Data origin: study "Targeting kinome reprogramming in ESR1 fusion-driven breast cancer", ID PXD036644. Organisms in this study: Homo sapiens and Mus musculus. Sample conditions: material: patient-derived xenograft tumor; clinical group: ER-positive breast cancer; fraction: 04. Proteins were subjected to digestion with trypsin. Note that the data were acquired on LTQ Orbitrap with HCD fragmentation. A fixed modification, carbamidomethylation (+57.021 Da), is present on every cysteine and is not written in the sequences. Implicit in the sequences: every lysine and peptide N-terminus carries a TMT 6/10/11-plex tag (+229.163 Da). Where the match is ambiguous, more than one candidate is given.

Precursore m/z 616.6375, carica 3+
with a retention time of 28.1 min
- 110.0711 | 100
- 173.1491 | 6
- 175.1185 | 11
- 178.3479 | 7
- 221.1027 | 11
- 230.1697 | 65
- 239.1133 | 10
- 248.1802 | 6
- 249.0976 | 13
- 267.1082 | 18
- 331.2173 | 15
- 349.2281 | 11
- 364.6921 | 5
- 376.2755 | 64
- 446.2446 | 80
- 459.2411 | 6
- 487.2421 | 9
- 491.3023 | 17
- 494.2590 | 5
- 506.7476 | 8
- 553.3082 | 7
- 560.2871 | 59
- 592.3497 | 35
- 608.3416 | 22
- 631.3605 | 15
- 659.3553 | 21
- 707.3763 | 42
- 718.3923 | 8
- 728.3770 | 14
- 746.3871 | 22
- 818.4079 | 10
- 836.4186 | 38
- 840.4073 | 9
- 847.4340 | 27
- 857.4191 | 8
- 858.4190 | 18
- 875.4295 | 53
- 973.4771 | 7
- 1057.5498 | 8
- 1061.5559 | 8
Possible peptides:
#1 TN(deam)NVSEHEDTDK - 95%
Elemental formula: C70[13C]8H124N18[15N]2O31
Monoisotopic mass: 1846.8950 Da
Neutral mass: 1846.891 Da
Ion assignments: 110.0711 H immonium | 230.1697 cleaved tag | 239.1133 internal EH-CO | 249.0976 internal EH-H2O | 267.1082 internal EH | 331.2173 b1 | 376.2755 y1 | 446.2446 b2 | 487.2421 y6²⁺ | 491.3023 y2 | 506.7476 b7²⁺ | 560.2871 b3 | 592.3497 y3 | 631.3605 a4 | 659.3553 b4 | 707.3763 y4 | 718.3923 a5 | 728.3770 b5-H2O | 746.3871 b5 | 818.4079 y5-H2O | 836.4186 y5 | 847.4340 a6 | 857.4191 b6-H2O | 875.4295 b6 | 973.4771 y6